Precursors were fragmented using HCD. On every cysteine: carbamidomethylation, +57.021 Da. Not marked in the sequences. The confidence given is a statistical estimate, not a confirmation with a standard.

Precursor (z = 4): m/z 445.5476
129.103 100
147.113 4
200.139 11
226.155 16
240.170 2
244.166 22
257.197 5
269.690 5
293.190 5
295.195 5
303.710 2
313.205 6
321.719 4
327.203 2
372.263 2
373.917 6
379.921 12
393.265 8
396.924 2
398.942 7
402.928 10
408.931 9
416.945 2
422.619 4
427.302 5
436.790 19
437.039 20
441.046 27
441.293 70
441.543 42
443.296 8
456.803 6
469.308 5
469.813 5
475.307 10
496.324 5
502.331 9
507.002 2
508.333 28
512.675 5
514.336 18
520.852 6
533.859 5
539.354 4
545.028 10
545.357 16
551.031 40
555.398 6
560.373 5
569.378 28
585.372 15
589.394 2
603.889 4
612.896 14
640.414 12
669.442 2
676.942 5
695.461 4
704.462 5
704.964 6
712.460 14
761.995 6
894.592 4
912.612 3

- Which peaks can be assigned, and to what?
  147.11 is y1+ +K, 244.17 is y2+ +P, 372.26 is y3+ +K, 443.30 is y4+ +A, 514.34 is y5+ +A, 585.37 is y6+ +A, 293.19 is y6++, 456.80 is y9++ +KAK, 520.85 is y10++ +K, 569.38 is y11++ +P, 379.92 is y11+++, 612.90 is y12++ +S, 408.93 is y12+++, 676.94 is y13++ +K, 712.46 is y14++ +A, 475.31 is y14+++, 762.00 is y15++ +V, 508.33 is y15+++, 551.03 is y16+++ +K, 257.20 is b2+ +KK, 129.10 is b2++, 427.30 is b4+ +VA, 555.40 is b5+ +K, 321.72 is b6++ +S, 533.86 is b10++, 398.94 is b11+++ +K, 422.62 is b12+++ +A, 704.46 is b14++ +AA, 512.68 is b15+++ +K, 545.03 is b16+++ +P, 226.16 is y2-H2O+, 603.89 is y12-H2O++, 240.17 is b2-NH3+, 269.69 is b5-NH3++, 313.21 is b6-NH3++, 589.39 is b11-NH3++, 695.46 is b14-H2O++, 441.05 is precursor-H2O++++, 441.29 is precursor-NH3++++, 200.14 is int AK, 441.54 is precursor-NH3++++ isotope, 704.96 is b14++ isotope

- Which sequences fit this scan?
  KKVAKSPKKAKAAAKPK [firm]